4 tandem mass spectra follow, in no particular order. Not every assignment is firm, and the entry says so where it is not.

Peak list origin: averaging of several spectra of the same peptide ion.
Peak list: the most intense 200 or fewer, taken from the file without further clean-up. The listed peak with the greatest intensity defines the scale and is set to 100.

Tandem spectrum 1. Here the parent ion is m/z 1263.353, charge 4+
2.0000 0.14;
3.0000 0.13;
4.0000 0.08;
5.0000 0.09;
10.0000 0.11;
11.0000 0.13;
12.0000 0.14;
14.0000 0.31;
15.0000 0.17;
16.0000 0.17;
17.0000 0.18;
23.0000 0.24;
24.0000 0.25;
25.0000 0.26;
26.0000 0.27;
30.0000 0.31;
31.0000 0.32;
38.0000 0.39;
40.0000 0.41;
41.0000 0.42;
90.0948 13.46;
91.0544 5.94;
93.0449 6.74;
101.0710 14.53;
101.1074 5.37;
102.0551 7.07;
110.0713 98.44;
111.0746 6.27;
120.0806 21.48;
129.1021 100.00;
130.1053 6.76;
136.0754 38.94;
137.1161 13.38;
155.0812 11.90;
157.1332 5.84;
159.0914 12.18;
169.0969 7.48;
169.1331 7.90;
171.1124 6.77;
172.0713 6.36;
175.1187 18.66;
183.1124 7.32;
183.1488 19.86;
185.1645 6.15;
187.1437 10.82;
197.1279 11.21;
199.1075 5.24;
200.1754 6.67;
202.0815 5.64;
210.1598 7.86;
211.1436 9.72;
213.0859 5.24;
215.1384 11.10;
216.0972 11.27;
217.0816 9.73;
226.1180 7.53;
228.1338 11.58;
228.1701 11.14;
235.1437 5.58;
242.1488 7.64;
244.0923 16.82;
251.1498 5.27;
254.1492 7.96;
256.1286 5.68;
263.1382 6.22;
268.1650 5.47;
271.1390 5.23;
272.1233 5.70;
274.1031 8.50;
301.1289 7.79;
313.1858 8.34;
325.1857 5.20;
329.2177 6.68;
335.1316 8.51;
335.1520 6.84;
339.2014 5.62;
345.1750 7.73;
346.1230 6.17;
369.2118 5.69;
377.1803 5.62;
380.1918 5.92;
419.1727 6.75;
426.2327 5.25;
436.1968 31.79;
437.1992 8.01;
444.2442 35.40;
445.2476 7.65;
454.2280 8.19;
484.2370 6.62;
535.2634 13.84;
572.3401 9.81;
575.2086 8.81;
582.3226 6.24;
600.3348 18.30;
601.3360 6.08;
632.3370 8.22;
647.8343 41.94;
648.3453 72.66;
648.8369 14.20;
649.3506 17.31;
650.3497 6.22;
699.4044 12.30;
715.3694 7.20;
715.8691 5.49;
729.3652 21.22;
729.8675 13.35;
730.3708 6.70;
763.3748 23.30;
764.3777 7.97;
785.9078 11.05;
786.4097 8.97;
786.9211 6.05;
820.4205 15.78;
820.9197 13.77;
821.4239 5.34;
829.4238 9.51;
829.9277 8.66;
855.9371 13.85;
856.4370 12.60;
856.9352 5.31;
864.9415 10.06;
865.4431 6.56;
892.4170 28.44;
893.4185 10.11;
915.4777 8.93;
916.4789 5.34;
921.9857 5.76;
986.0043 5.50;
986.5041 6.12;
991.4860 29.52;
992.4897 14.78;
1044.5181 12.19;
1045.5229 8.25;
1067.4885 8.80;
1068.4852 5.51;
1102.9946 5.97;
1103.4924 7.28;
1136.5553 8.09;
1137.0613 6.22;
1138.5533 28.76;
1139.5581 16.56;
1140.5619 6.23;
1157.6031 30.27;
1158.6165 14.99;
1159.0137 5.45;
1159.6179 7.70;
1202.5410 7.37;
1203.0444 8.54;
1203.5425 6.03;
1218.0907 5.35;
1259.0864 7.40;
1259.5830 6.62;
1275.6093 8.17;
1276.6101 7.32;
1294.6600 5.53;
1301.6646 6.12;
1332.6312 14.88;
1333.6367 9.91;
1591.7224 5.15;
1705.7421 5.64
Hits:
1) KVTDGVVTDEIHYLSAIEEGN[+0.9840]YVIAQANSNLDEEGHFVEDLVTC[+57.0215]R (confident, 99%)
Marked peaks:
| m/z | ion |
|---|---|
| 101.0710 | imm(Q) |
| 101.1074 | a1+ |
| 102.0551 | imm(E) |
| 110.0713 | imm(H) |
| 111.0746 | imm(H) isotope |
| 120.0806 | imm(F) |
| 136.0754 | imm(Y) |
| 175.1187 | y1+ |
| 200.1754 | a2+ |
| 202.0815 | int(NS) |
| 210.1598 | b2-H2O+ |
| 211.1436 | b2-NH3+ |
| 217.0816 | int(TD) |
| 228.1338 | int(NL) |
| 228.1701 | b2+ |
| 235.1437 | int(YV-CO) |
| 251.1498 | int(IH) |
| 263.1382 | int(YV) |
| 271.1390 | int(AQA) |
| 272.1233 | int(DGV) |
| 274.1031 | int(TDG) |
| 301.1289 | int(HY) |
| 313.1858 | int(IAQ) |
| 329.2177 | b3+ |
| 335.1520 | y2+ |
| 346.1230 | int(TDE) |
| 380.1918 | int(EIH) |
| 419.1727 | y3-NH3+ |
| 426.2327 | b4-H2O+ |
| 436.1968 | y3+ |
| 437.1992 | y3+ isotope |
| 444.2442 | b4+ |
| 445.2476 | b4+ isotope |
| 484.2370 | b5-NH3+ |
| 535.2634 | y4+ |
| 572.3401 | a6+ |
| 582.3226 | b6-H2O+ |
| 600.3348 | b6+ |
| 601.3360 | b6+ isotope |
| 647.8343 | b12++ |
| 648.3453 | y5+ |
| 649.3506 | y5+ isotope |
| 650.3497 | y5+ 2nd isotope |
| 699.4044 | b7+ |
| 729.3652 | b13++ |
| 729.8675 | b13++ isotope |
| 730.3708 | b13++ 2nd isotope |
| 763.3748 | y6+ |
| 764.3777 | y6+ isotope |
| 785.9078 | b14++ |
| 786.4097 | b14++ isotope |
| 786.9211 | b14++ 2nd isotope |
| 820.4205 | b15-H2O++ |
| 820.9197 | b15-H2O++ isotope |
| 821.4239 | b15-H2O++ 2nd isotope |
| 829.4238 | b15++ |
| 829.9277 | b15++ isotope |
| 855.9371 | b16-H2O++ |
| 856.4370 | b16-H2O++ isotope |
| 856.9352 | b16-H2O++ 2nd isotope |
| 864.9415 | b16++ |
| 865.4431 | b16++ isotope |
| 892.4170 | y7+ |
| 893.4185 | y7+ isotope |
| 915.4777 | b9+ |
| 916.4789 | b9+ isotope |
| 986.0043 | b18++ |
| 986.5041 | b18++ isotope |
| 991.4860 | y8+ |
| 992.4897 | y8+ isotope |
| 1044.5181 | b10+ |
| 1045.5229 | b10+ isotope |
| 1102.9946 | y19++ |
| 1103.4924 | y19++ isotope |
| 1136.5553 | b21++ |
| 1137.0613 | b21++ isotope |
| 1138.5533 | y9+ |
| 1139.5581 | y9+ isotope |
| 1140.5619 | y9+ 2nd isotope |
| 1157.6031 | b11+ |
| 1158.6165 | b11+ isotope |
| 1159.6179 | b11+ 2nd isotope |
| 1202.5410 | y21++ |
| 1203.0444 | y21++ isotope |
| 1203.5425 | y21++ 2nd isotope |
| 1218.0907 | b22++ |
| 1259.0864 | y22++ |
| 1259.5830 | y22++ isotope |
| 1275.6093 | y10+ |
| 1276.6101 | y10+ isotope |
| 1294.6600 | b12+ |
| 1332.6312 | y11+ |
| 1333.6367 | y11+ isotope |
| 1705.7421 | y14+ |

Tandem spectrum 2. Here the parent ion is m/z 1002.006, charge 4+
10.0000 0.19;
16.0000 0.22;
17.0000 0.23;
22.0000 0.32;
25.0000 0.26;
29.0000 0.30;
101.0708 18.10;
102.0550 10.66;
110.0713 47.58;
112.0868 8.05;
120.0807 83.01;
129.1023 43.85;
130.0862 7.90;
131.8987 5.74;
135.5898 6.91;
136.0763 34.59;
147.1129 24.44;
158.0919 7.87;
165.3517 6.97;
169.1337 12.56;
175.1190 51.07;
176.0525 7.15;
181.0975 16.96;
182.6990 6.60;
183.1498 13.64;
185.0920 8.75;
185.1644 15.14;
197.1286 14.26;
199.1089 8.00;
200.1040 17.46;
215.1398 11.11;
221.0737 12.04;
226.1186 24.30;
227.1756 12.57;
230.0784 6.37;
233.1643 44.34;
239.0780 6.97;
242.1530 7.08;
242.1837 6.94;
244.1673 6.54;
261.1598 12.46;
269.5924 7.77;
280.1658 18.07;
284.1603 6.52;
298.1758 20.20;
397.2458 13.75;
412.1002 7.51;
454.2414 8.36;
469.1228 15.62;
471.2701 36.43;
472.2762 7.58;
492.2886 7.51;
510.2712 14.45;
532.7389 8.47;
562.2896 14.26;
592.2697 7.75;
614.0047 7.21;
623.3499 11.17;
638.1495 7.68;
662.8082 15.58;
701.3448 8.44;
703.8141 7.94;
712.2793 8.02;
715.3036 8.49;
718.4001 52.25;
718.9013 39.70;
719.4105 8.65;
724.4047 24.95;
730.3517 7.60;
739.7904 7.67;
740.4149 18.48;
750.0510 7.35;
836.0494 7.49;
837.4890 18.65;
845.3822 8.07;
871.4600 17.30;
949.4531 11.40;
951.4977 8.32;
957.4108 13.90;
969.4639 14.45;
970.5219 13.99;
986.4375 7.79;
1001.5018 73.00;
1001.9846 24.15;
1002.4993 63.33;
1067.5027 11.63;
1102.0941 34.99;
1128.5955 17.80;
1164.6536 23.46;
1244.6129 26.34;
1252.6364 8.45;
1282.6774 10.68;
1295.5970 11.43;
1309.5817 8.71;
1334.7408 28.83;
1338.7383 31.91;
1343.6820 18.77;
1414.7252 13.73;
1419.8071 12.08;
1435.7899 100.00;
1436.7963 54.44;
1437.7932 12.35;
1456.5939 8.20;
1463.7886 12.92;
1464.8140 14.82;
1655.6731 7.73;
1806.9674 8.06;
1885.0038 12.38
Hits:
1) LFNN[+0.9840]KPDEHLDYSN[+0.9840]IPTVVFSHPPIGTVGLTEPQAR (tentative, 45%)
2) LFN[+0.9840]NKPDEHLDYSN[+0.9840]IPTVVFSHPPIGTVGLTEPQAR (tentative, 40%)
3) something unlisted (doubtful, 15%)
Positional isomers that this scan does not fully resolve.
Marked peaks for the first candidate:
| m/z | ion |
|---|---|
| 101.0708 | imm(Q) |
| 102.0550 | imm(E) |
| 110.0713 | imm(H) |
| 112.0868 | imm(R-NH3) |
| 120.0807 | imm(F) |
| 136.0763 | imm(Y) |
| 158.0919 | y1-NH3+ |
| 175.1190 | y1+ |
| 181.0975 | int(PT-H2O) |
| 197.1286 | int(LT-H2O) |
| 199.1089 | int(PT) |
| 200.1040 | int(QA) |
| 215.1398 | int(LT) |
| 226.1186 | int(PQ) |
| 230.0784 | int(NN[+0.9840]) |
| 233.1643 | a2+ |
| 261.1598 | b2+ |
| 280.1658 | int(PTV-H2O) |
| 298.1758 | int(PTV) |
| 397.2458 | int(PTVV) |
| 454.2414 | y4-NH3+ |
| 471.2701 | y4+ |
| 472.2762 | y4+ isotope |
| 592.2697 | int(PDEHL) |
| 662.8082 | b11++ |
| 701.3448 | y6+ |
| 718.4001 | y14++ |
| 718.9013 | y14++ isotope |
| 719.4105 | y14++ 2nd isotope |
| 845.3822 | b14++ |
| 871.4600 | y8+ |
| 970.5219 | y9+ |
| 1102.0941 | y21++ |
| 1128.5955 | y11+ |
| 1338.7383 | y13+ |
| 1435.7899 | y14+ |
| 1436.7963 | y14+ isotope |
| 1437.7932 | y14+ 2nd isotope |
| 1806.9674 | y17+ |

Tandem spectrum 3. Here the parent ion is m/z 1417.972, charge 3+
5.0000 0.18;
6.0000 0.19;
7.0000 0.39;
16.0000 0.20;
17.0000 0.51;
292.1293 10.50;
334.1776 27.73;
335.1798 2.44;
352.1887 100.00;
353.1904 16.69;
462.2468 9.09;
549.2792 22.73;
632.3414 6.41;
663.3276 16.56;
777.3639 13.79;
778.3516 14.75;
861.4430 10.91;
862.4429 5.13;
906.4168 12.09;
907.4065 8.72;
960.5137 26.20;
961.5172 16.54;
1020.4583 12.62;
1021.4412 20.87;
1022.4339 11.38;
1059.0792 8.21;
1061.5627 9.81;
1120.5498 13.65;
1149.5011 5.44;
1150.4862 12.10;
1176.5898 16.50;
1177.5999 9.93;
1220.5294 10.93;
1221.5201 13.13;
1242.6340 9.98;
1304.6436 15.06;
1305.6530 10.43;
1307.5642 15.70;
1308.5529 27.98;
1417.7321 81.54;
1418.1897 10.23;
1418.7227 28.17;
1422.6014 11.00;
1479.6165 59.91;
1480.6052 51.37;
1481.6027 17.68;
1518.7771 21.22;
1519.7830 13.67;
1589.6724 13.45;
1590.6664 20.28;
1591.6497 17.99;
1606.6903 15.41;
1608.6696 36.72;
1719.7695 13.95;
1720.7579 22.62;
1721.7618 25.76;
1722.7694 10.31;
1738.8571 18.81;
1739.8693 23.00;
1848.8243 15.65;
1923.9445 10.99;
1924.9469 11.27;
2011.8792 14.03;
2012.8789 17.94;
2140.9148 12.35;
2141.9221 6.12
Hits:
1) LGFKGETQVTDQLTGYGQWEYQ[+0.9840]IQGN[+0.9840]SAENEN[+0.9840]NSWTR (doubtful, 15%)
2) LGFKGETQVTDQLTGYGQWEYQ[+0.9840]IQ[+0.9840]GN[+0.9840]SAENENNSWTR (doubtful, 10%)
3) LGFKGETQVTDQLTGYGQWEYQ[+0.9840]IQGN[+0.9840]SAEN[+0.9840]ENNSWTR (doubtful, 10%)
4) LGFKGETQVTDQLTGYGQ[+0.9840]WEYQIQGN[+0.9840]SAENEN[+0.9840]NSWTR (doubtful, 5%)
5) something unlisted (tentative, 60%)
Positional isomers that this scan does not fully resolve.
Marked peaks for the first candidate:
| m/z | ion |
|---|---|
| 462.2468 | y3+ |
| 549.2792 | y4+ |
| 632.3414 | b6+ |
| 663.3276 | y5+ |
| 778.3516 | y6+ |
| 861.4430 | b8+ |
| 862.4429 | b8+ isotope |
| 907.4065 | y7+ |
| 960.5137 | b9+ |
| 961.5172 | b9+ isotope |
| 1021.4412 | y8+ |
| 1022.4339 | y8+ isotope |
| 1061.5627 | b10+ |
| 1150.4862 | y9+ |
| 1176.5898 | b11+ |
| 1177.5999 | b11+ isotope |
| 1220.5294 | y20-NH3++ |
| 1221.5201 | y10+ |
| 1304.6436 | b12+ |
| 1305.6530 | b12+ isotope |
| 1308.5529 | y11+ |
| 1518.7771 | b14+ |
| 1519.7830 | b14+ isotope |
| 1590.6664 | y14-H2O+ |
| 1591.6497 | y14-NH3+ |
| 1608.6696 | y14+ |
| 1738.8571 | b16+ |
| 1739.8693 | b16+ isotope |
| 1923.9445 | b18+ |
| 1924.9469 | b18+ isotope |

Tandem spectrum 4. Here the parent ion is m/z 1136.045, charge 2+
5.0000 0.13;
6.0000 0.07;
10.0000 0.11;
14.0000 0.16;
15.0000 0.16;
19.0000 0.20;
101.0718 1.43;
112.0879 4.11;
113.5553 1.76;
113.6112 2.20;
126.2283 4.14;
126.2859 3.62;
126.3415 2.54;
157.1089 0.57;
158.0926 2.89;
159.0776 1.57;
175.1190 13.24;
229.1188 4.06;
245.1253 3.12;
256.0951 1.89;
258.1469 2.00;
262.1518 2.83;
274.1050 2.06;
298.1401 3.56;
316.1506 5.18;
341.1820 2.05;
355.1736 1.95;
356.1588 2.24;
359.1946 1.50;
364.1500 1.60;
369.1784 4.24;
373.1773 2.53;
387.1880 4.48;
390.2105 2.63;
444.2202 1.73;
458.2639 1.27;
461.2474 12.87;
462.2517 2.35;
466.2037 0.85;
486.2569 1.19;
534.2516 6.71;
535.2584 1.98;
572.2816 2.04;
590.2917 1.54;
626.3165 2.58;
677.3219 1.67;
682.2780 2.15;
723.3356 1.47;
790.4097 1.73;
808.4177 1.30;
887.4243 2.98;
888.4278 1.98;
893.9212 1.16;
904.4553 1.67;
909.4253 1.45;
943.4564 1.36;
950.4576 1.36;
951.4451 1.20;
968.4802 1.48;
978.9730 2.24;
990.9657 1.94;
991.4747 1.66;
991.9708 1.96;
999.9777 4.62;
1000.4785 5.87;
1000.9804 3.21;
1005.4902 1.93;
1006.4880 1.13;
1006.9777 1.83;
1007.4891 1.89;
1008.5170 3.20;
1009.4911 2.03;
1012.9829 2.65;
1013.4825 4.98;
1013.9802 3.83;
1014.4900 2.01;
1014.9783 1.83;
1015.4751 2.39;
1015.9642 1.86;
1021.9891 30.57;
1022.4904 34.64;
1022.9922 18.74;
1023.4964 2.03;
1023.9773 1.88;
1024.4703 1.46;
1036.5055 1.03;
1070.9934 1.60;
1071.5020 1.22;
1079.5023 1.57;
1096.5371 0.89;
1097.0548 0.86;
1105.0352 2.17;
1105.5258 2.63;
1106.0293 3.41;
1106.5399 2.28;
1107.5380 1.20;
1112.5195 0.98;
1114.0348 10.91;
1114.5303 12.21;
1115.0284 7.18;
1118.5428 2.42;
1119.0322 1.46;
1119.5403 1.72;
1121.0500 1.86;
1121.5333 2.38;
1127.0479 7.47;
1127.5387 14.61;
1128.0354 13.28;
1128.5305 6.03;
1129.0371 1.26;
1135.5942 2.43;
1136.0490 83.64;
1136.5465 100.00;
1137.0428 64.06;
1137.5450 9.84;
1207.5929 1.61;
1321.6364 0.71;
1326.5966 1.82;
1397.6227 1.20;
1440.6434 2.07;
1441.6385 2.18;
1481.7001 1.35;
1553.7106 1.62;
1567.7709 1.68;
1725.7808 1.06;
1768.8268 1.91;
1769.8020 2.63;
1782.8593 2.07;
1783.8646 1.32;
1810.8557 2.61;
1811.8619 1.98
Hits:
1) LDSAVTNLNNTTTNLSEAQSR with a sodium ion in place of a proton (+21.982 Da); the site is not settled (confident, 99%)
Marked peaks:
| m/z | ion |
|---|---|
| 101.0718 | imm(Q) |
| 112.0879 | imm(R-NH3) |
| 157.1089 | y1-H2O+ |
| 158.0926 | y1-NH3+ |
| 175.1190 | y1+ |
| 245.1253 | y2-NH3+ |
| 258.1469 | int(SAV) |
| 262.1518 | y2+ |
| 359.1946 | int(SAVT) |
| 390.2105 | y3+ |
| 444.2202 | y4-NH3+ |
| 461.2474 | y4+ |
| 462.2517 | y4+ isotope |
| 572.2816 | y5-H2O+ |
| 590.2917 | y5+ |
| 677.3219 | y6+ |
| 723.3356 | b7+ |
| 790.4097 | y7+ |
| 887.4243 | y8-NH3+ |
| 888.4278 | y8-NH3+ isotope |
| 904.4553 | y8+ |
| 950.4576 | b9+ |
| 951.4451 | b9+ isotope |
| 1005.4902 | y9+ |
| 1006.4880 | y9+ isotope |
| 1070.9934 | y20-NH3++ |
| 1071.5020 | y20-NH3++ isotope |
| 1079.5023 | y20++ |
| 1127.0479 | precursor-H2O++ |
| 1127.5387 | precursor-NH3++ |
| 1128.0354 | precursor-NH3++ isotope |
| 1128.5305 | precursor-NH3++ 2nd isotope |
| 1129.0371 | precursor-NH3++ 3rd isotope |
| 1136.0490 | precursor++ |
| 1136.5465 | precursor++ isotope |
| 1137.0428 | precursor++ 2nd isotope |
| 1137.5450 | precursor++ 3rd isotope |
| 1207.5929 | y11+ |
| 1321.6364 | y12+ |
| 1481.7001 | b14+ |
| 1782.8593 | a17+ |
| 1783.8646 | a17+ isotope |
| 1810.8557 | b17+ |
| 1811.8619 | b17+ isotope |

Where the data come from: Sampled organism(s): Escherichia coli. The spectra were recorded with HCD fragmentation.